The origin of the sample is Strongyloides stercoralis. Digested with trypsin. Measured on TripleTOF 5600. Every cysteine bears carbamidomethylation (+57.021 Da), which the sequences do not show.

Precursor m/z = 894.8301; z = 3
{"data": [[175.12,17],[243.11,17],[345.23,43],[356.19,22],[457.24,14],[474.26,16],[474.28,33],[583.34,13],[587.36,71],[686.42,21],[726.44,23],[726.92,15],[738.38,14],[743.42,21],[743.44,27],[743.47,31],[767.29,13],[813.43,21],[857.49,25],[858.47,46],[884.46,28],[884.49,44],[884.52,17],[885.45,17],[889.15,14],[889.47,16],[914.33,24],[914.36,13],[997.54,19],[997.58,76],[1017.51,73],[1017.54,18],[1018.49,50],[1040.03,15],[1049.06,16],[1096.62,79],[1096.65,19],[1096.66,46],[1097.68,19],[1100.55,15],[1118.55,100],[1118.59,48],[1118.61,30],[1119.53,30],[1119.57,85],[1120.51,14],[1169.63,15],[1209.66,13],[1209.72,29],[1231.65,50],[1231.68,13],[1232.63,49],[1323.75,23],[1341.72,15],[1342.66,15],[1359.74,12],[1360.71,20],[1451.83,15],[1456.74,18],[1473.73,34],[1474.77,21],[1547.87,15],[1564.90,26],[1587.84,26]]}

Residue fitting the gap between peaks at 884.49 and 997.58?
Gap of 113.09 observed, consistent with residue mass 113.08 for leucine or isoleucine (L/I).

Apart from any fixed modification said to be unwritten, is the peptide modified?
No, none to report.

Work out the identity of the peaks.
1118.55 -> y10, 997.58 -> b10, 1017.51 -> y9, 587.36 -> y5, 1231.65 -> y11, 884.49 -> b9, 345.23 -> y3, 1473.73 -> y13, 474.28 -> y4, 1209.72 -> b12, 743.44 -> y7, 1564.90 -> b15, 857.49 -> y8, 1323.75 -> b13, 356.19 -> LNQ internal, 686.42 -> y6, 1096.65 -> b11, 1456.74 -> y13-NH3, 175.12 -> y1, 1451.83 -> b14, 1547.87 -> b15-NH3, 1100.55 -> y10-H2O, 1169.63 -> b22++, 1342.66 -> y12-NH3, 457.24 -> y4-NH3, 889.15 -> parent-NH3+++

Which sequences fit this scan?
KQSGLIDAALVLNQLTCNGVLEGIR
Reliability: firm
Other contenders: n/a

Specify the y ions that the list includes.
y1, y3, y4, y5, y6, y7, y8, y9, y10, y11 and y13.

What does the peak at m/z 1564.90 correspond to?
It is b15 at m/z 1564.90: the first 15 residues (KQSGLIDAALVLNQL), charge 1+.

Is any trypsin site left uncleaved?
The peptide has 1, after K1.